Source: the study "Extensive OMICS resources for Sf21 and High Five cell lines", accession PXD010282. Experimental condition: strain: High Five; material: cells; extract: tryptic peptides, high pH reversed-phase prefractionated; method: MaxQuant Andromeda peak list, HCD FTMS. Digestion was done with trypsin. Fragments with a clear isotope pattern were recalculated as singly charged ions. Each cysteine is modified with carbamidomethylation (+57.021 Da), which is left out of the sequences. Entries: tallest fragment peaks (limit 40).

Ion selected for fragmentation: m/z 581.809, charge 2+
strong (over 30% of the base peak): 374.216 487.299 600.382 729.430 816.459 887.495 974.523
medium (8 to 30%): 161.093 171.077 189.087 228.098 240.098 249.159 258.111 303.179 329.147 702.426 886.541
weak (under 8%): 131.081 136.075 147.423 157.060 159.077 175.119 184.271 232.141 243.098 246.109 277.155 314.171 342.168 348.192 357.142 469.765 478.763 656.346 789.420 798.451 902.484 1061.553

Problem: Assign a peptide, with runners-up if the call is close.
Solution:
#1 TSSASELLAAGR (confidence 0.99)

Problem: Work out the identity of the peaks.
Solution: 816.459 = y8 | 974.523 = y10 | 887.495 = y9 | 487.299 = y5 | 600.382 = y6 | 374.216 = y4 | 729.430 = y7 | 161.093 = a2 | 189.087 = b2 | 258.111 = b3-H2O | 171.077 = b2-H2O | 303.179 = y3 | 329.147 = b4-H2O | 228.098 = internal-SSA-H2O | 1061.553 = y11 | 175.119 = y1 | 246.109 = internal-SSA | 159.077 = internal-SA | 232.141 = y2 | 478.763 = y10-H2O^2+ | 131.081 = internal-SA-CO | 798.451 = y8-H2O

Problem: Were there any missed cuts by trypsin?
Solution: Count: 0.